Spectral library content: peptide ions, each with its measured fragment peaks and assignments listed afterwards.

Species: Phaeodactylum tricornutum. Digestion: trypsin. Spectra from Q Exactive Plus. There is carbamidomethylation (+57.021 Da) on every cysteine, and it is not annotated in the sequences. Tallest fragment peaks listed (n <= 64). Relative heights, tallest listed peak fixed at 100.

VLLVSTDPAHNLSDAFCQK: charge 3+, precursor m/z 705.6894
147.1120 10 [y1]
171.0756 4
171.1120 4
173.1274 3
175.1181 5
185.1638 99 [a2]
187.1069 4 [int VS]
199.1794 26 [int LL-CO]
213.1586 100 [b2]
227.1742 14 [int LL]
240.1327 4
242.1485 5
244.1637 4
252.1070 4 [int HN]
257.1584 7 [y2-H2O]
258.1429 10 [y2-NH3]
275.1697 8 [y2]
281.2209 5
286.1019 4 [int STD-H2O]
289.0946 5 [int CQ]
300.1890 3 [int LVS]
304.1115 3 [int STD]
306.1537 5 [int PAH]
326.2419 26 [b3]
403.1781 3 [int VSTD]
418.1708 4 [y3-NH3]
420.1964 4 [int PAHN]
435.1998 17 [y3]
533.2827 5 [int PAHNL]
582.2667 8 [y4]
609.2562 4
610.2753 15 [y10^2+]
650.7878 3
651.2855 4
653.3037 15 [y5]
685.8109 6 [y12-NH3^2+]
694.3199 34 [y12^2+]
723.2966 3
735.3367 5
739.4785 22
751.8374 4 [y13^2+]
768.3272 6 [y6]
802.3500 4 [y14^2+]
806.3768 4
836.3790 3
837.3628 5
840.5273 6
845.8730 17 [y15^2+]
855.3624 15 [y7]
895.4086 12 [y16^2+]
909.4730 5
935.4510 4
941.5753 7
951.9520 8 [y17^2+]
968.4447 10 [y8]
980.5183 4
1056.5996 9
1082.4883 18 [y9]
1109.5084 4
1167.6332 4
1185.6415 20
1219.5499 9 [y10]
1290.5713 3 [y11]
1387.6345 9 [y12]
Assignment confidence: near certain

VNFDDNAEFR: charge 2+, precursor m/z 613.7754
86.0969 81
87.0556 13 [immonium N]
88.0397 20 [immonium D]
101.0712 12
102.0552 11 [immonium E]
110.0600 6
110.0714 21
112.0872 6 [immonium R-NH3]
115.0865 5
117.1022 5
120.0807 100 [immonium F]
127.0864 16
129.1020 39
130.0648 10
130.0860 8
136.0754 40
141.1022 9
143.1174 12
147.1126 11
155.0808 6
157.1333 6
158.0917 13 [y1-NH3]
159.0914 8
169.0967 50
173.1277 8
175.1185 53 [y1]
177.1018 13
185.1280 7
185.1641 8
186.1231 23 [a2]
197.0915 42 [b2-NH3]
197.1280 5
200.1387 6
201.1230 9
214.1179 99 [b2]
217.0975 12
234.1231 34 [int NF-CO]
235.1048 8 [int FD-CO]
262.1179 9 [int NF]
263.1018 10 [int FD]
290.1853 5
301.1849 7
305.1589 10 [y2-NH3]
316.1649 17
322.1862 67 [y2]
436.7213 6
451.2291 17 [y3]
522.2659 26 [y4]
572.3553 7
600.3447 8
619.2844 8 [y5-NH3]
636.3085 61 [y5]
734.3113 7 [y6-NH3]
751.3337 73 [y6]
768.4336 10
830.3712 6
849.3364 6 [y7-NH3]
866.3609 90 [y7]
1013.4285 99 [y8]
1023.4064 12
1093.4303 6
1110.4458 16 [y9-NH3]
1127.4736 24 [y9]
1138.4409 7
Assignment confidence: near certain